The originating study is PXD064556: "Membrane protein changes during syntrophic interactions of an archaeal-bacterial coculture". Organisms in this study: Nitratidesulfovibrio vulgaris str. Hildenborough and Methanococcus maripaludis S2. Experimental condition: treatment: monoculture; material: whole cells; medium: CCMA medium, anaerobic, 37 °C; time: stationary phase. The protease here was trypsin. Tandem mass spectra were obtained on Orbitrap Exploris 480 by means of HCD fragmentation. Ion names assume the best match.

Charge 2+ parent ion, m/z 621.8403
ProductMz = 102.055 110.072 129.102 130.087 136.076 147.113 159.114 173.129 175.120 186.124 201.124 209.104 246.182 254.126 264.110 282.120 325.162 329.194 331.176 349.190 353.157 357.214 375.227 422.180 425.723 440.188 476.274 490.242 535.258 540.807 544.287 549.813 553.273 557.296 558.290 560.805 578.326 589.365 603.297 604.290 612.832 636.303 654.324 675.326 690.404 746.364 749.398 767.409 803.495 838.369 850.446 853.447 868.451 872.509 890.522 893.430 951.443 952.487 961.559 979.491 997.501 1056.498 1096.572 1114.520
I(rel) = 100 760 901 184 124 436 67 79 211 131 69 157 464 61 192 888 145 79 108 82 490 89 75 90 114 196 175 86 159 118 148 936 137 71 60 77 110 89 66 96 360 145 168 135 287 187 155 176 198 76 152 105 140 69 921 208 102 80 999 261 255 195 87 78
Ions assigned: y1 +K 147.11, y2 +V 246.18, y3 +E 375.23, y4 +T 476.27, y5 +L 589.37, y6 +T 690.40, y7 +L 803.50, y8 +S 890.52, y9 +A 961.56, y10^2+ +H 549.81, y11^2+ +G 578.33, b3 +SGH 282.12, b4 +A 353.16, b5 +S 440.19, b6 +L 553.27, b7 +T 654.32, b8 +L 767.41, b9 +T 868.45, b10 +E 997.50, b11 +V 1096.57, y1-H2O 129.10, y1-NH3 130.09, y3-H2O 357.21, y8-H2O 872.51, y10-H2O^2+ 540.81, b3-H2O 264.11, b5-H2O 422.18, b6-H2O 535.26, b7-H2O 636.30, b8-H2O 749.40, b9-H2O 850.45, b9-H2O^2+ 425.72, b10-H2O 979.49, b10-H2O^2+ 490.24, a3 254.13, a4 325.16, precursor-H2O^2+ 612.83, int(SL-CO) 173.13, int(SL) 201.12, int(HA) 209.10, Imm-E 102.06, Imm-H 110.07
Top hit: SGHASLTLTEVK
Assignment confidence: 99%
Next best: none in contention
Molecular formula: C53H91N15O19; Precursor mass error: +3.6 ppm; Intensity explained: 82%; Bond coverage: 11 of 11; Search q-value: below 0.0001; Protein's organism: Methanococcus maripaludis; Neutral mass: 1241.666 Da; Order taken from the database: none